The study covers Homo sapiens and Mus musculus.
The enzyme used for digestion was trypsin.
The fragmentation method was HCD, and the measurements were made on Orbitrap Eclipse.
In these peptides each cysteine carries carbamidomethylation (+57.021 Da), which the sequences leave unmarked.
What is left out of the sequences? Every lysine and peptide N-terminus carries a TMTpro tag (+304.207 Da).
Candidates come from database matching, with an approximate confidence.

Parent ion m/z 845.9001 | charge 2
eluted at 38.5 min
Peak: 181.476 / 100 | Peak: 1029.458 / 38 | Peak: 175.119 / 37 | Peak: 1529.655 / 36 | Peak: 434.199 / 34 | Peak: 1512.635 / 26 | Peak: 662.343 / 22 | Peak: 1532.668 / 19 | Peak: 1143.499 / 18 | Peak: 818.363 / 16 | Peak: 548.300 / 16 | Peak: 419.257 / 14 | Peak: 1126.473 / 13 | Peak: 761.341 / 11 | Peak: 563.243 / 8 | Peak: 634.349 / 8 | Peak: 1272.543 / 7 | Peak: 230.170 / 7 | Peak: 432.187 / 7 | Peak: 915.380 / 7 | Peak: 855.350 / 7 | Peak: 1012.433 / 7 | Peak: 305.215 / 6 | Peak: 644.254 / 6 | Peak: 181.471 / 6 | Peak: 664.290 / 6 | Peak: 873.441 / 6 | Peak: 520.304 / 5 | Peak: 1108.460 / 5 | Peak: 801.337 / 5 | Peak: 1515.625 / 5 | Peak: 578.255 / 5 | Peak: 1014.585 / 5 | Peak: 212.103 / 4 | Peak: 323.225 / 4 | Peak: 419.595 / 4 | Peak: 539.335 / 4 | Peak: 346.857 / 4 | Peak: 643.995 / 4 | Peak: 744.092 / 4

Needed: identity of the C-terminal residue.
Arginine, written R.

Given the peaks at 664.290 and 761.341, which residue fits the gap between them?
With a residue mass of 97.053, proline (P) matches the gap of 97.051.

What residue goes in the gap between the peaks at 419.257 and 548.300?
Gap of 129.043 observed, consistent with residue mass 129.043 for glutamate (E).

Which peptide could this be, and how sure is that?
NENPNGPTEGSDR (prob. 99%)

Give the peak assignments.
y10 = 1029.458 | y1 = 175.119 | y4 = 434.199 | b3 = 662.343 | y11 = 1143.499 | y8 = 818.363 | b2 = 548.300 | b1 = 419.257 | y11-NH3 = 1126.473 | y7 = 761.341 | y5 = 563.243 | a3 = 634.349 | y12 = 1272.543 | y9-NH3 = 915.380 | y10-NH3 = 1012.433 | intact tag = 305.215 | y6 = 664.290 | b5 = 873.441 | a2 = 520.304 | y8-NH3 = 801.337 | int(NP) = 212.103

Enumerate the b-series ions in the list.
b1, b2, b3 and b5.

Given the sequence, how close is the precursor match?
The m/z should be 845.9012 in theory, so the error is -1.3 ppm.

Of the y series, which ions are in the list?
y1, y4, y5, y6, y7, y8, y10, y11 and y12.